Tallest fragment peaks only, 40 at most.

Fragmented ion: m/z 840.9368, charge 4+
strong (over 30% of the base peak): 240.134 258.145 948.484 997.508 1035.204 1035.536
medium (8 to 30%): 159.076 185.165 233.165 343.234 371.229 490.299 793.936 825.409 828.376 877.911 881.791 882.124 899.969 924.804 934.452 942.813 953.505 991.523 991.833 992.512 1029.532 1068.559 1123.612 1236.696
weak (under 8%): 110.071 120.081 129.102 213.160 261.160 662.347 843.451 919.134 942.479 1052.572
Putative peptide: ASVIFAEDTSRLNGTPDNHVLAVKYGDKGASK
Assignment confidence: firm, 99%
Modified residues: none
Elemental formula: C146H234N42O49
Calculated monoisotopic mass: 3359.7110 Da
Error: +2.1 ppm
Matched intensity: 83%
Bond coverage: 17 of 31
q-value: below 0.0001
Measured neutral mass: 3359.718 Da
Fragment annotation:
110.07 → immonium H
120.08 → immonium F
129.10 → y1-H2O
159.08 → b2
185.17 → int. VI-CO
213.16 → int. VI
233.17 → int. IF-CO
240.13 → b3-H2O
258.15 → b3
261.16 → int. IF
343.23 → a4
371.23 → b4
490.30 → y5
662.35 → y7
793.94 → y15++
825.41 → y8
843.45 → y24+++
881.79 → y25+++
882.12 → y25+++ isotope
899.97 → y17++
924.80 → y26+++
934.45 → b9
948.48 → y27+++
953.51 → y9
997.51 → y28+++
1035.20 → y29+++
1035.54 → y29+++ isotope
1052.57 → y10
1123.61 → y11
1236.70 → y12

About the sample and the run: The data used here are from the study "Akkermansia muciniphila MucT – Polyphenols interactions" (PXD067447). Sample species: Akkermansia muciniphila ATCC BAA-835. Sample conditions: strain: MucT (ATCC BAA-835); material: cells; medium: basal medium; treatment: vehicle control; time: 12 h. Cleavage enzyme: trypsin. MS/MS on Orbitrap Exploris 480, fragmentation by HCD.